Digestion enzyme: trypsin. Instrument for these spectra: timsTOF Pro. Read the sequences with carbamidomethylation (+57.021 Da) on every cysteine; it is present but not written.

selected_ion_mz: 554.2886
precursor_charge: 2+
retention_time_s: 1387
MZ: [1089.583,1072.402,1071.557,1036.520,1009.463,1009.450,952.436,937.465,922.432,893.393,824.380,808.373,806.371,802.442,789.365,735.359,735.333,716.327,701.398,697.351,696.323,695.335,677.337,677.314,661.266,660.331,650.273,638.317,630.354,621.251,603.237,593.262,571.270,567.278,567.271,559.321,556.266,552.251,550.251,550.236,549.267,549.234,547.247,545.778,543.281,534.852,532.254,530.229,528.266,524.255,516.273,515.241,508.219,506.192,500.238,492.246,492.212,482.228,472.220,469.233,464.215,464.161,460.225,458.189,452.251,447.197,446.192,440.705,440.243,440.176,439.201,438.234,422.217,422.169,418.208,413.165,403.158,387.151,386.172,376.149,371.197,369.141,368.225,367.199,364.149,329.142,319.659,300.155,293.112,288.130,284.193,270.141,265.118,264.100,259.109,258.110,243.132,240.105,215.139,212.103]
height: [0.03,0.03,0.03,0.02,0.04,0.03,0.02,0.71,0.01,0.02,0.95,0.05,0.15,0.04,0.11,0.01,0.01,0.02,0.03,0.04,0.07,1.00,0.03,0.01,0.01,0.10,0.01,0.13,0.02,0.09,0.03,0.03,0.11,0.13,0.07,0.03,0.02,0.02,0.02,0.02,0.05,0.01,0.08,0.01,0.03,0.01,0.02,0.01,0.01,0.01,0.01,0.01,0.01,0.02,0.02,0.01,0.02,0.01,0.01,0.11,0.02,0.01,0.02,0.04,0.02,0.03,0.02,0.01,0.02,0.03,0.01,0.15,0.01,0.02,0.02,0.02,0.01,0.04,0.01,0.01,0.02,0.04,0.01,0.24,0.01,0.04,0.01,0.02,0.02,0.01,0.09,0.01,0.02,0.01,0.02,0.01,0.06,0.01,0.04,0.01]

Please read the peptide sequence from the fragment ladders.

The neutral mass is 1106.563 Da for the 2+ precursor at m/z 554.2886.

Stepping through the y ions from the C-terminus, beginning from water plus a proton (19.018):
y 367.199: +348.181 = a stretch of undetermined residues
y 438.234: +71.035 = A
y 567.278: +129.044 = E
y 638.317: +71.039 = A
y 695.335: +57.018 = G
y 824.380: +129.045 = E
y 937.465: +113.085 = L/I
y 1036.520: +99.055 = V
Last y -> MH+ (whole peptide): 71.05 = A

Result: AVLEGAEA(348.181 Da), incomplete where a mass is shown. Any L could be I.

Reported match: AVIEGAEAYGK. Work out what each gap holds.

348.181 Da is YGK, whose residues add up to 348.180.
The peptide's calculated mass is 1106.561 Da.

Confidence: confident, 99%
Peak labels: 367.199 y3+, 438.234 y4+, 567.278 y5+, 638.317 y6+, 319.659 y6++, 695.335 y7+, 824.380 y8+, 937.465 y9+, 469.233 y9++, 1036.520 y10+, 284.193 b3+, 549.267 y5-H2O+, 550.251 y5-NH3+, 677.314 y7-H2O+, 806.371 y8-H2O+, 460.225 y9-H2O++, 452.251 b5-H2O+, 545.778 precursor-NH3++, 215.139 int(IE-CO), 243.132 int(IE), 258.110 int(EGA), 300.155 int(IEG), 329.142 int(GAEA), 364.149 int(EAY), 387.151 int(EGAE)